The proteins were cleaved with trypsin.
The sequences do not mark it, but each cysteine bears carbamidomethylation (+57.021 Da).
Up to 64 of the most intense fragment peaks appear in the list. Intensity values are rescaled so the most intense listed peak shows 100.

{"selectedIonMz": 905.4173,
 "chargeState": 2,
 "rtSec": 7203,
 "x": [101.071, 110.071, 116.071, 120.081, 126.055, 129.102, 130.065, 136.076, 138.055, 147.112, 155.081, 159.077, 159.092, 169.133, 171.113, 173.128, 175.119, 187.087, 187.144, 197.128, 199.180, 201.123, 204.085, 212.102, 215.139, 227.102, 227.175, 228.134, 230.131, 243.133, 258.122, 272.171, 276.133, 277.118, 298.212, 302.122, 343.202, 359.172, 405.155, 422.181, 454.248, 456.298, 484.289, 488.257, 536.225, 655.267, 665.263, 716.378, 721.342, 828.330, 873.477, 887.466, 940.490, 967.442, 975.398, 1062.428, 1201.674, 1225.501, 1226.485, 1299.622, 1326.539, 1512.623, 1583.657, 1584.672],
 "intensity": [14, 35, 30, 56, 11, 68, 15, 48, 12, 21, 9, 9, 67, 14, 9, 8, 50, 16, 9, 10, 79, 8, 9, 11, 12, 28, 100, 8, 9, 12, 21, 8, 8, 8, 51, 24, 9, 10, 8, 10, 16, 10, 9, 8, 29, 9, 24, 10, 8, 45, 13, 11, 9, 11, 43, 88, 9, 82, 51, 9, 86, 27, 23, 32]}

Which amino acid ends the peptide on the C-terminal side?
The residue is arginine (R).

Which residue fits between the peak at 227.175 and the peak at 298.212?
The residue mass of alanine (A) is 71.037, which matches the gap of 71.037.

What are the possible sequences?
  ILAWTYSFYENCSR (confidence 0.99)

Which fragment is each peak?
y(1) +R at 175.119, y(3) +CS at 422.181, y(4) +N at 536.225, y(5) +E at 665.263, y(6) +Y at 828.330, y(7) +F at 975.398, y(8) +S at 1062.428, y(9) +Y at 1225.501, y(10) +T at 1326.539, y(11) +W at 1512.623, y(12) +A at 1583.657, b(2) +IL at 227.175, b(3) +A at 298.212, b(4) +W at 484.289, y(3)-NH3 at 405.155, y(10)-NH3^2 at 655.267, a(2) at 199.180, a(4) at 456.298, internal AW-CO at 230.131, internal AW at 258.122, internal AWT at 359.172, imm F at 120.081, imm Y at 136.076, imm W at 159.092, y(12) 13C at 1584.672

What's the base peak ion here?
You are looking at b(2) at m/z 227.175, which corresponds to the first 2 residues (IL), charge 1+.

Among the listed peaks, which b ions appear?
b2, b3 and b4.

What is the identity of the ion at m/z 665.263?
The annotation at m/z 665.263 is y(5), which stands for the last 5 residues (ENCSR), charge 1+.